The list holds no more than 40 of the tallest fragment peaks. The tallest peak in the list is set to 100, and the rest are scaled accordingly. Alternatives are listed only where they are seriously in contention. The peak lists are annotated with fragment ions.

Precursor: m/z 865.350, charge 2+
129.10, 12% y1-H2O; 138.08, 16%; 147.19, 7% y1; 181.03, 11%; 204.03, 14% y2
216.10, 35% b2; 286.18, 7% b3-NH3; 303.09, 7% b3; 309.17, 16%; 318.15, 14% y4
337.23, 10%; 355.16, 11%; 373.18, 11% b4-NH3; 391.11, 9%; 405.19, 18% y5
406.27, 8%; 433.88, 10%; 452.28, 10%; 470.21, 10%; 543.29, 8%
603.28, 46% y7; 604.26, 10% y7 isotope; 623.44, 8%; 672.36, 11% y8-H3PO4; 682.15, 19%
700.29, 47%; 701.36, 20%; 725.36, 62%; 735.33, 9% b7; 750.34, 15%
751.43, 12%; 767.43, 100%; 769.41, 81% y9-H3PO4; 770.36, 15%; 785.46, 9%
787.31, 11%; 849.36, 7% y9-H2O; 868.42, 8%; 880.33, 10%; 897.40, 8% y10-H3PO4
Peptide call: SQSSDTEQPS[Phospho]PTSGGGK
Estimated confidence: 98%
Elemental formula: C64H105N20O34P; Calculated monoisotopic mass: 1728.6840 Da; Matched intensity: 40%; Bond coverage: 8 of 16; Protein match: Eukaryotic translation initiation factor 4B (Eif4b, Q8BGD9); Position in protein: 495-511; Precursor neutral mass: 1728.685 Da; Order not fixed by the main ion series: S1-Q2, S4-E7, Q8-S10, P11-T12

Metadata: Derived from Mus musculus. The instrument in this experiment was Orbitrap Fusion Lumos. Fragments were measured at unit resolution, so match them within 0.5 m/z.